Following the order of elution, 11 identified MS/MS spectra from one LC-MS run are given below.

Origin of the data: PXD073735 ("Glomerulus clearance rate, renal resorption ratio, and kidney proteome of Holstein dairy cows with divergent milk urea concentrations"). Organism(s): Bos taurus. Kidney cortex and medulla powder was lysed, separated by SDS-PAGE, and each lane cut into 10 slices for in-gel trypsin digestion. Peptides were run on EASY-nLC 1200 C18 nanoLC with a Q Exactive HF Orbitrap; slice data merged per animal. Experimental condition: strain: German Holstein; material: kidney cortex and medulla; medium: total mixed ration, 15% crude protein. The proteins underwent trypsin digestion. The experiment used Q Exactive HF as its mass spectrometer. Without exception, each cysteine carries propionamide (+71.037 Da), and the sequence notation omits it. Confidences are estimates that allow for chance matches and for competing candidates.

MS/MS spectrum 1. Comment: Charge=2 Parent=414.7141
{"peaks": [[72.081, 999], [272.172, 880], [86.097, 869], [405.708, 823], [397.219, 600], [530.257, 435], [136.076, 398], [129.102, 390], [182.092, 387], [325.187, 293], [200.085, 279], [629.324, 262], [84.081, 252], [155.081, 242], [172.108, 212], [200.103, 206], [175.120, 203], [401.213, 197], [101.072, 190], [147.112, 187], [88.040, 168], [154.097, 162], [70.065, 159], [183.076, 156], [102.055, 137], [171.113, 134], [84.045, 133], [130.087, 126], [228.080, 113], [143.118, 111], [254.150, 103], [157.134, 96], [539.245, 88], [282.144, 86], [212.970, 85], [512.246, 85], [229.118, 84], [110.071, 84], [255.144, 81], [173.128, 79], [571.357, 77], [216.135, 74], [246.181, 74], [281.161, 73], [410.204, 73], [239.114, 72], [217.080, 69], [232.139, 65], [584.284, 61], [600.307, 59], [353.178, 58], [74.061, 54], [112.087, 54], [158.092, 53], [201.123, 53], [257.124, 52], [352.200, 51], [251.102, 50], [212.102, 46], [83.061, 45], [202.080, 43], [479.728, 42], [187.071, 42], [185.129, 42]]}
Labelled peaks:
| m/z | ion |
|---|---|
| 175.120 | y1 +R |
| 272.172 | y2 +P |
| 401.213 | y3 +E |
| 530.257 | y4 +E |
| 629.324 | y5 +V |
| 200.103 | b2 +QA |
| 158.092 | y1-NH3 |
| 255.144 | y2-NH3 |
| 512.246 | y4-H2O |
| 182.092 | b2-H2O |
| 183.076 | b2-NH3 |
| 281.161 | b3-H2O |
| 282.144 | b3-NH3 |
| 410.204 | b4-H2O |
| 539.245 | b5-H2O |
| 101.072 | a1 |
| 172.108 | a2 |
| 405.708 | prec-H2O²⁺ |
| 143.118 | internal-AV-CO |
| 171.113 | internal-AV |
| 201.123 | internal-VE-CO |
| 229.118 | internal-VE |
| 70.065 | imm. P |
| 72.081 | imm. V |
| 84.045 | imm. E-H2O |
| 102.055 | imm. E |
| 112.087 | imm. R-NH3 |
Likeliest peptide: QAVEEPR
Estimated probability: 99%
Modifications: none
Precursor mass error: -0.1 ppm
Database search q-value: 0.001
Order not fixed by the main ion series: Q1-A2

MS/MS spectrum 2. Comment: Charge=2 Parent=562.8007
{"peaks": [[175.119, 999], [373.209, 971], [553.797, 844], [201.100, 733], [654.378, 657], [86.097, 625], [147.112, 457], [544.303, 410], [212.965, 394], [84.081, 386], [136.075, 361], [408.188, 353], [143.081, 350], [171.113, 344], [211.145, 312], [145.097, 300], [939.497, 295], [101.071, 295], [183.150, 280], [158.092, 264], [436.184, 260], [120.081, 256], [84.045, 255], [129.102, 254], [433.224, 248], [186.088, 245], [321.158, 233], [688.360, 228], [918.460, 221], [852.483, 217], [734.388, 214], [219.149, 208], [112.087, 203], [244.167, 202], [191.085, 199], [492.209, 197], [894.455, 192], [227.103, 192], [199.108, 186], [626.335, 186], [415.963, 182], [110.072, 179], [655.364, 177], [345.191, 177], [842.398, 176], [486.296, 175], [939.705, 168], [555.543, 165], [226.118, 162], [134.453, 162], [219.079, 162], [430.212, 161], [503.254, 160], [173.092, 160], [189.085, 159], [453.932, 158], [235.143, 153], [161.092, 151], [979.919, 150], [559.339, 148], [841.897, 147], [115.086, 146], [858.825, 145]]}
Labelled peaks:
| m/z | ion |
|---|---|
| 147.112 | y1 +K |
| 373.209 | y3 +PE |
| 486.296 | y4 +L |
| 654.378 | y6 +PA |
| 852.483 | y8 +PT |
| 939.497 | y9 +S |
| 186.088 | b2 +QG |
| 129.102 | y1-H2O |
| 734.388 | b8-H2O |
| 101.071 | a1 |
| 158.092 | a2 |
| 553.797 | prec-H2O²⁺ |
| 84.045 | imm. E-H2O |
| 84.081 | imm. K-NH3 |
| 86.097 | imm. L/I |
Likeliest peptide: QGSPTPALPEK
Estimated probability: 99%
Modifications: none
Precursor mass error: -0.4 ppm
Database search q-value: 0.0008
Order not fixed by the main ion series: Q1-G2, P4-T5, P6-A7, P9-E10

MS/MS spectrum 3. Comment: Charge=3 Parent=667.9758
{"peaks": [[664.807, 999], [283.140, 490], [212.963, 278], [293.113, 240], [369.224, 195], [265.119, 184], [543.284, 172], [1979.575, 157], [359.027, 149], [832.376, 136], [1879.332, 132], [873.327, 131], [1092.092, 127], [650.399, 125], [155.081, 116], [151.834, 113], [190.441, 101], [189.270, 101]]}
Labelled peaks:
| m/z | ion |
|---|---|
| 369.224 | y3 +PPR |
| 543.284 | y5 +SS |
| 832.376 | y8 +SSD |
| 664.807 | y13²⁺ |
| 293.113 | b2 +EY |
| 265.119 | a2 |
| 155.081 | internal-PG |
| 283.140 | internal-PGQ |
Likeliest peptide: EYVPGQPPSSQSSDSSPPR
Estimated probability: 90%
Modifications: none
Precursor mass error: -1.0 ppm
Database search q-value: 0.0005
Order not fixed by the main ion series: E1-Y2, V3-Q6, P7-Q11, S12-D14, P17-R19

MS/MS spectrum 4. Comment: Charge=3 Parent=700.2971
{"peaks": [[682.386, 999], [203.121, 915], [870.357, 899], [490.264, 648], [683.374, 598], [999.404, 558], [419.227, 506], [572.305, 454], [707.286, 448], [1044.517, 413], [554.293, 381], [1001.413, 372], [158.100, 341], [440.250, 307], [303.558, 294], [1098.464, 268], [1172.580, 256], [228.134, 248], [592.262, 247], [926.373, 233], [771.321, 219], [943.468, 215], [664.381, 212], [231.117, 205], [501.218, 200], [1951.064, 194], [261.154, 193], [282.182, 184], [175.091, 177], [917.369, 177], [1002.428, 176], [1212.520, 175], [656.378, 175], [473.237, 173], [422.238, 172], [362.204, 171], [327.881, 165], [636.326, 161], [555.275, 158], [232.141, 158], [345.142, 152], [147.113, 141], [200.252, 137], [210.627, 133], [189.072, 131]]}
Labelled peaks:
| m/z | ion |
|---|---|
| 147.113 | y1 +K |
| 592.262 | y5 |
| 707.286 | y6 +D |
| 870.357 | y7 +Y |
| 999.404 | y8 +E |
| 1098.464 | y9 +V |
| 1212.520 | y10 +N |
| 231.117 | b2 +MV |
| 1001.413 | b9 |
| 501.218 | b9²⁺ |
| 345.142 | y6-H2O²⁺ |
| 926.373 | y16-NH3²⁺ |
| 203.121 | a2 |
Likeliest peptide: MVNNGHSFNVEYDDSQDK
Estimated probability: 90%
Modifications: none
Precursor mass error: -0.2 ppm
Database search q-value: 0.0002
Order not fixed by the main ion series: M1-V2, N3-F8, D14-D17

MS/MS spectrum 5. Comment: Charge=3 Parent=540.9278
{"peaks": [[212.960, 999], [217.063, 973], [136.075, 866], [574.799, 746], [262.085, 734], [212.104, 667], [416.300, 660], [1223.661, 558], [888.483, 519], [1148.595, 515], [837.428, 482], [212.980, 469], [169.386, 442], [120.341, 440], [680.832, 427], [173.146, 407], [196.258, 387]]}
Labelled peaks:
| m/z | ion |
|---|---|
| 416.300 | y3 +LRK |
| 888.483 | y7 |
| 1148.595 | y9 +PY |
| 574.799 | y9²⁺ |
| 262.085 | b2 +M(ox)N |
| 136.075 | imm. Y |
Likeliest peptide: M(ox)NPNPYEEVDLRK
Estimated probability: 90%
Modifications: oxidation on M1
Precursor mass error: +0.1 ppm
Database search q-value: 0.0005
Order not fixed by the main ion series: M1-N2, P3-N4, P5-Y6, E7-D10, L11-K13

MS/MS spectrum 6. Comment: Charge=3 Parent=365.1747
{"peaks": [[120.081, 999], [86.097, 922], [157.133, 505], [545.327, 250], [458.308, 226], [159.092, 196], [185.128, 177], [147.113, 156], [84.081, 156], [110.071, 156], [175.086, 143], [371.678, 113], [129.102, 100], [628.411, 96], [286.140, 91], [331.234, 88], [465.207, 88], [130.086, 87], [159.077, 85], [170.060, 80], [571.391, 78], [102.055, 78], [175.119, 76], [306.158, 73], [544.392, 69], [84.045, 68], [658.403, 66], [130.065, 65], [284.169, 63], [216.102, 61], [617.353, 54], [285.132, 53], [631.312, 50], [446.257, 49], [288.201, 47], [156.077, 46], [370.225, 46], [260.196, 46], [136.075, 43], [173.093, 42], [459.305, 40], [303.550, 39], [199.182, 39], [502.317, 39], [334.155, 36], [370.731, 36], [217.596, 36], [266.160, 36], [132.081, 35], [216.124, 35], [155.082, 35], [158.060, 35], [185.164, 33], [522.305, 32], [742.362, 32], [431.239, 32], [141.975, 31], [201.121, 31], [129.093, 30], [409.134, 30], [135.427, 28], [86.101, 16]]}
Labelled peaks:
| m/z | ion |
|---|---|
| 147.113 | y1 +K |
| 284.169 | y2 +H |
| 431.239 | y3 +F |
| 216.124 | y3²⁺ |
| 631.312 | y5 +AE |
| 334.155 | b2 +FW |
| 129.102 | y1-H2O |
| 130.086 | y1-NH3 |
| 266.160 | y2-H2O |
| 742.362 | y6-H2O |
| 371.678 | y6-H2O²⁺ |
| 465.207 | b7-H2O²⁺ |
| 306.158 | a2 |
| 84.045 | imm. E-H2O |
| 84.081 | imm. K-NH3 |
| 102.055 | imm. E |
| 110.071 | imm. H |
| 120.081 | imm. F |
| 159.092 | imm. W |
Likeliest peptide: FWEAEFHK
Estimated probability: 95%
Modifications: none
Precursor mass error: -0.6 ppm
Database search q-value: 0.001
Order not fixed by the main ion series: F1-W2, A4-E5

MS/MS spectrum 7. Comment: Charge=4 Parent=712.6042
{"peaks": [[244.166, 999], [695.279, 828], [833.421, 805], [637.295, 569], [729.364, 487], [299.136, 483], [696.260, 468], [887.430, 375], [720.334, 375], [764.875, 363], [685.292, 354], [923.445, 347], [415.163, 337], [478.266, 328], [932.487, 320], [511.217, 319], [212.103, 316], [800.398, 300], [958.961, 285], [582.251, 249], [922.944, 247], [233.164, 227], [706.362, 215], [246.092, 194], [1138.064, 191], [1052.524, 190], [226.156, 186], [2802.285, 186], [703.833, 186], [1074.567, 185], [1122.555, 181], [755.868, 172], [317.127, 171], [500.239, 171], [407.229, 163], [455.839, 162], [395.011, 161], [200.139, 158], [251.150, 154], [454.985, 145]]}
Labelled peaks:
| m/z | ion |
|---|---|
| 244.166 | y2 +PK |
| 407.229 | y3 +Y |
| 478.266 | y4 +A |
| 729.364 | y14²⁺ |
| 764.875 | y15²⁺ +A |
| 800.398 | y16²⁺ +A |
| 887.430 | y17²⁺ +C |
| 922.944 | y18²⁺ +A |
| 500.239 | b5 |
| 720.334 | b7 +YG |
| 833.421 | b8 +L |
| 932.487 | b9 +V |
| 1074.567 | b11 +AA |
| 226.156 | y2-H2O |
| 755.868 | y15-H2O²⁺ |
| 246.092 | internal-AC |
| 317.127 | internal-AAC |
| 923.445 | y18²⁺ iso1 |
Likeliest peptide: KEGGQYGLVAACAAGGQGHAMIVEAYPK
Estimated probability: 90%
Modifications: only the fixed ones
Precursor mass error: +1.2 ppm
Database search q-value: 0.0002
Order not fixed by the main ion series: K1-Q5, Y6-G7, G15-E24, P27-K28

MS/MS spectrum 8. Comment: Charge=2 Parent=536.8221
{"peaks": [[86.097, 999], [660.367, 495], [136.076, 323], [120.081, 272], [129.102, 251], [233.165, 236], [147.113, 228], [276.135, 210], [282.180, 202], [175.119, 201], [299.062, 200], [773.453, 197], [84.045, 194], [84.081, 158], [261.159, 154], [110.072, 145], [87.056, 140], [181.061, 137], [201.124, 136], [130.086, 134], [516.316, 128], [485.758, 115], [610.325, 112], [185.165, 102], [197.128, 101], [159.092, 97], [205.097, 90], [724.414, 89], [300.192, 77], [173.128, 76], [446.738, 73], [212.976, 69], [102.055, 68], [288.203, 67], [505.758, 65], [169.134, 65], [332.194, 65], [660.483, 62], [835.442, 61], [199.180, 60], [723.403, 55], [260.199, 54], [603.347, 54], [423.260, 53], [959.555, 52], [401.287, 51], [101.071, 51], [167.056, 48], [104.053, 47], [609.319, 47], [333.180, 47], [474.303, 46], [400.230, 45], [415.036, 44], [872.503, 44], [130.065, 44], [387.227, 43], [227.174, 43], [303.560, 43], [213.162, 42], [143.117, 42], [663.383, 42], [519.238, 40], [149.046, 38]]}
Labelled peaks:
| m/z | ion |
|---|---|
| 175.119 | y1 +R |
| 474.303 | y4 +VLS |
| 603.347 | y5 +E |
| 660.367 | y6 +G |
| 773.453 | y7 +I |
| 387.227 | y7²⁺ |
| 959.555 | y9 +SV |
| 201.124 | b2 +LS |
| 300.192 | b3 +V |
| 282.180 | b3-H2O |
| 173.128 | a2 |
| 84.045 | imm. E-H2O |
| 86.097 | imm. L/I |
| 102.055 | imm. E |
Likeliest peptide: LSVIGEVLSR
Estimated probability: 99%
Modifications: none
Precursor mass error: +0.8 ppm
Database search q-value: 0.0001
Order not fixed by the main ion series: V7-S9

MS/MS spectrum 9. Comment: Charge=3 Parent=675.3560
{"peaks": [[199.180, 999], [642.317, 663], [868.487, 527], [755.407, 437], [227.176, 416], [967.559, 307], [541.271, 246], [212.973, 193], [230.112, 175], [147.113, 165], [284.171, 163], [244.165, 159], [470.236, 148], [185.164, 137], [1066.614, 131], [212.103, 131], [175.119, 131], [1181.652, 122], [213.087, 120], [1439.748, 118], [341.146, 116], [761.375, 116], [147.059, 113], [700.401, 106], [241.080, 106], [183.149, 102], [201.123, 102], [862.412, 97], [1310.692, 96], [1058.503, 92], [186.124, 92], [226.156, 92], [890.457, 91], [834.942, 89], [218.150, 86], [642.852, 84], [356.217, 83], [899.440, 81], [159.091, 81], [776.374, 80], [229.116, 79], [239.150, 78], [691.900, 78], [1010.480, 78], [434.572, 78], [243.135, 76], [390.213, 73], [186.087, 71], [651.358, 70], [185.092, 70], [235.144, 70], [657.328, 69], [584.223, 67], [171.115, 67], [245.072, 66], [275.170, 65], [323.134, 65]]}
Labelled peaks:
| m/z | ion |
|---|---|
| 147.113 | y1 +K |
| 284.171 | y2 +H |
| 470.236 | y4 +GE |
| 541.271 | y5 +A |
| 642.317 | y6 +T |
| 755.407 | y7 +L |
| 868.487 | y8 +L |
| 967.559 | y9 +V |
| 1066.614 | y10 +V |
| 1181.652 | y11 +D |
| 1310.692 | y12 +E |
| 1439.748 | y13 +E |
| 899.440 | y16²⁺ +ETQ |
| 227.176 | b2 +LL |
| 356.217 | b3 +E |
| 199.180 | a2 |
| 212.103 | internal-TQ-H2O |
| 230.112 | internal-TQ |
| 243.135 | internal-LE |
Likeliest peptide: LLETQEEDVVLLTAGEHK
Estimated probability: 99%
Modifications: none
Precursor mass error: -0.6 ppm
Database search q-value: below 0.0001
Order not fixed by the main ion series: T4-Q5, G15-E16

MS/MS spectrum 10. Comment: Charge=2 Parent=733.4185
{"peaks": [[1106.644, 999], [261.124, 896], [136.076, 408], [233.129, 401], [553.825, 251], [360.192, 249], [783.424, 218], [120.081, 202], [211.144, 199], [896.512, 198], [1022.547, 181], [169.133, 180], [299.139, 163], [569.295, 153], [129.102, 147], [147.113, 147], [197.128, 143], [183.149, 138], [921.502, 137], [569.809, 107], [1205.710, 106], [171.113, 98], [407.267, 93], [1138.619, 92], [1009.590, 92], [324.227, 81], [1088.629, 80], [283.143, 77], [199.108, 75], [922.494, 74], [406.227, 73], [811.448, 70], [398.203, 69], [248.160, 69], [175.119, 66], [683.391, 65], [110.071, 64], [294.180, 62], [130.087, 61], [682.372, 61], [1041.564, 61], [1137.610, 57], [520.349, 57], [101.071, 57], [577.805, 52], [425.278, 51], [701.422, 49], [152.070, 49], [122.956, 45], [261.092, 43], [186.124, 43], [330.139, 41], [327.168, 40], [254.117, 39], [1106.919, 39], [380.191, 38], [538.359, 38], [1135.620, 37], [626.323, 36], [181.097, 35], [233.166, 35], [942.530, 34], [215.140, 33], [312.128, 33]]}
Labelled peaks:
| m/z | ion |
|---|---|
| 147.113 | y1 +K |
| 248.160 | y2 +T |
| 406.227 | y4 +SA |
| 569.295 | y5 +Y |
| 682.372 | y6 +I |
| 783.424 | y7 +T |
| 896.512 | y8 +L |
| 1009.590 | y9 +L |
| 1106.644 | y10 +P |
| 553.825 | y10²⁺ |
| 1205.710 | y11 +V |
| 261.124 | b2 +YP |
| 360.192 | b3 +V |
| 129.102 | y1-H2O |
| 130.087 | y1-NH3 |
| 1088.629 | y10-H2O |
| 233.129 | a2 |
| 169.133 | internal-PV-CO |
| 183.149 | internal-PL-CO |
| 197.128 | internal-PV |
| 211.144 | internal-PL |
| 215.140 | internal-LT |
| 294.180 | internal-PVP |
| 324.227 | internal-PLL |
| 407.267 | internal-PVPL |
| 425.278 | internal-PLLT |
| 520.349 | internal-PVPLL |
| 538.359 | internal-PLLTI |
| 701.422 | internal-PLLTIY |
| 136.076 | imm. Y |
Likeliest peptide: YPVPLLTIYSATK
Estimated probability: 99%
Modifications: none
Precursor mass error: -0.3 ppm
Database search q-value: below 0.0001
Order not fixed by the main ion series: Y1-P2, S10-A11

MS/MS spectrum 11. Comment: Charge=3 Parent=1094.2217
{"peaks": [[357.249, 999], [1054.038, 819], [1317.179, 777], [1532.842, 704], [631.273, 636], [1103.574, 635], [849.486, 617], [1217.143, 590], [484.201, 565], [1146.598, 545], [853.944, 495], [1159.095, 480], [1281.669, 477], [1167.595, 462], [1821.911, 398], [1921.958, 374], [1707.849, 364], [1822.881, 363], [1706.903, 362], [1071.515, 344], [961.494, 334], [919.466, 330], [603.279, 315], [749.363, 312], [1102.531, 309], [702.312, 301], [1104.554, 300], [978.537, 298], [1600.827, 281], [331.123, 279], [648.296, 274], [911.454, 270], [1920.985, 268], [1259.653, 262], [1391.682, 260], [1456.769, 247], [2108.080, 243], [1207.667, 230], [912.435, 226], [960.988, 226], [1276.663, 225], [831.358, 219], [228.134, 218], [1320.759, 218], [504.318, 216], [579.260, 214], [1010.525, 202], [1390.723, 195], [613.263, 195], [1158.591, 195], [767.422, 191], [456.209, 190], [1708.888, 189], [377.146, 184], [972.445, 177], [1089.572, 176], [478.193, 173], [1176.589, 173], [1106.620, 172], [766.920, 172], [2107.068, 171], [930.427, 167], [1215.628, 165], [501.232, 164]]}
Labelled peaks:
| m/z | ion |
|---|---|
| 357.249 | y3 +PIK |
| 504.318 | y4 +F |
| 849.486 | y7 +PFT |
| 978.537 | y8 +E |
| 1106.620 | y9 +K |
| 1207.667 | y10 +T |
| 1320.759 | y11 +L |
| 1532.842 | y13 +PD |
| 766.920 | y13²⁺ |
| 1706.903 | y14 +C |
| 853.944 | y14²⁺ |
| 1821.911 | y15 +D |
| 911.454 | y15²⁺ |
| 1920.985 | y16 +V |
| 960.988 | y16²⁺ |
| 1010.525 | y17²⁺ +V |
| 2107.068 | y18 +S |
| 1054.038 | y18²⁺ |
| 1103.574 | y19²⁺ +V |
| 1167.595 | y20²⁺ +Q |
| 1217.143 | y21²⁺ +V |
| 1281.669 | y22²⁺ +E |
| 1317.179 | y23²⁺ +A |
| 1390.723 | y24²⁺ +F |
| 501.232 | b5 |
| 648.296 | b6 +F |
| 961.494 | y8-NH3 |
| 1158.591 | y20-H2O²⁺ |
| 1159.095 | y20-NH3²⁺ |
| 484.201 | b5-NH3 |
| 631.273 | b6-NH3 |
| 702.312 | b7-NH3 |
| 831.358 | b8-NH3 |
| 930.427 | b9-NH3 |
| 228.134 | internal-VQ |
| 331.123 | internal-TDN |
| 377.146 | internal-DNF |
| 478.193 | internal-TDNF |
| 767.422 | y13²⁺ iso1 |
| 2108.080 | y18 iso1 |
Likeliest peptide: GLTDNFAEVQVSVVDCPDLTKEPFTFPIK
Estimated probability: 99%
Modifications: only the fixed ones
Precursor mass error: +1.8 ppm
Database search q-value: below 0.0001
Order not fixed by the main ion series: G1-N5, P17-D18, P23-T25, P27-K29